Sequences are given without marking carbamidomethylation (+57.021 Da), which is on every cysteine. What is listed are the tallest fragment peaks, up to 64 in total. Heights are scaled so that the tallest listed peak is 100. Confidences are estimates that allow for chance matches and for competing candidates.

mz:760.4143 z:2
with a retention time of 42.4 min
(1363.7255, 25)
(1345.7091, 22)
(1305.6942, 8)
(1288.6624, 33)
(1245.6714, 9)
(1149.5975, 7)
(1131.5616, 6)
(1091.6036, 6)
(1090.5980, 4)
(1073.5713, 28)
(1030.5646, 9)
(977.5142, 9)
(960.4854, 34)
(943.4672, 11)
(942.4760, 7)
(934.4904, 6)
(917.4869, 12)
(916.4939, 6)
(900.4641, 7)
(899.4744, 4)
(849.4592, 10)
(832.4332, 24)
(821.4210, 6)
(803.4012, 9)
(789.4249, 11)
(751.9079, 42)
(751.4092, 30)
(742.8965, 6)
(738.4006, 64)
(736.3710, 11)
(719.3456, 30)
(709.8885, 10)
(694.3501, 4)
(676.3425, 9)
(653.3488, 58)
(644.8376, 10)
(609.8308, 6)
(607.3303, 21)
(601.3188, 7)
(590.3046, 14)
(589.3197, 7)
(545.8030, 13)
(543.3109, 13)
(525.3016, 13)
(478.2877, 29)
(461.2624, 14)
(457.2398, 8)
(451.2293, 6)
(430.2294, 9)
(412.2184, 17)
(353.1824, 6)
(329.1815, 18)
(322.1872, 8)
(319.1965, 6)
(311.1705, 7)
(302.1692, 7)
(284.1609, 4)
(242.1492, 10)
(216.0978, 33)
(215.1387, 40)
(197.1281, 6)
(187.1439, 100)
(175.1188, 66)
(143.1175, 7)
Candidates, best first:
1. TISQLQIEEFRR: confident, 99%
Chemical formula: C66H110N20O21 | Precursor mass error: -0.9 ppm | Share of listed intensity explained: 76% | Bond coverage: 10 of 11 | Protein: Carbonic anhydrase-related protein (CA8, P35219) | Species: Homo sapiens | Neutral mass: 1518.814 Da
Peak identities: y1+ 175.1188, a2+ 187.1439, b2-H2O+ 197.1281, b2+ 215.1387, SQ internal 216.0978, QL internal 242.1492, b3-H2O+ 284.1609, b3+ 302.1692, ISQ-H2O internal 311.1705, ISQ internal 329.1815, b4-H2O+ 412.2184, b4+ 430.2294, SQLQ internal 457.2398, y3-NH3+ 461.2624, y3+ 478.2877, b5-H2O+ 525.3016, b5+ 543.3109, y8++ 545.8030, y4-H2O+ 589.3197, y4-NH3+ 590.3046, y9-NH3++ 601.3188, y4+ 607.3303, y9++ 609.8308, y10-NH3++ 644.8376, y10++ 653.3488, y11++ 709.8885, y5-NH3+ 719.3456, y5+ 736.3710, parent-H2O++ 751.4092, parent-NH3++ 751.9079, y6-NH3+ 832.4332, y6+ 849.4592, y7-NH3+ 960.4854, y7+ 977.5142, y8-NH3+ 1073.5713, y8+ 1090.5980, y10-NH3+ 1288.6624, y10+ 1305.6942, b11+ 1345.7091

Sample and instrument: Sample from Homo sapiens. Fragmentation = HCD.